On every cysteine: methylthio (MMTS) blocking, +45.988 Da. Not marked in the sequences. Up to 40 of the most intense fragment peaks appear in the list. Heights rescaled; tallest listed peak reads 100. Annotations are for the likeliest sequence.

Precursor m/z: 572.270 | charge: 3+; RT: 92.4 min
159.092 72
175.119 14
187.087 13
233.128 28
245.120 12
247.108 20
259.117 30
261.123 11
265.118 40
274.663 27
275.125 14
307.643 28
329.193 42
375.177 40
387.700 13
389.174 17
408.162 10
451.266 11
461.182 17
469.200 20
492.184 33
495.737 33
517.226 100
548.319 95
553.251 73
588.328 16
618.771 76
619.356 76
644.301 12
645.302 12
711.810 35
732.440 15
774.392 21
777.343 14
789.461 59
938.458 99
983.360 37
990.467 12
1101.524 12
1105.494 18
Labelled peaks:
ion	m/z
y1	175.119
y3	451.266
y4	548.319
y4++	274.663
y5	619.356
y6	732.440
y7	789.461
y8	938.458
y9	1101.524
b2	275.125
b4	517.226
b4++	259.117
b5++	307.643
b6	777.343
b8	983.360
b8++	492.184
internal-PY-CO	233.128
internal-PY	261.123
Suggested sequence: HHNQPYCGIAPYIR
Reliability: very strong
Next best: none
Modifications: only the fixed ones
Molecular formula: C76H111N23O19S2
Calculated monoisotopic mass: 1713.7868 Da
Share of listed intensity explained: 53%
Cleavages seen: 10 of 13
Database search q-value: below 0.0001
Protein: U1 small nuclear ribonucleoprotein 70 kDa (Snrnp70, Q62376)
Species: Mus musculus
Precursor neutral mass: 1713.788 Da
Order taken from the database: N3-Q4, Y12-I13

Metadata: Organism of origin: Mus musculus. Digested with trypsin. Peptide fragmentation: HCD.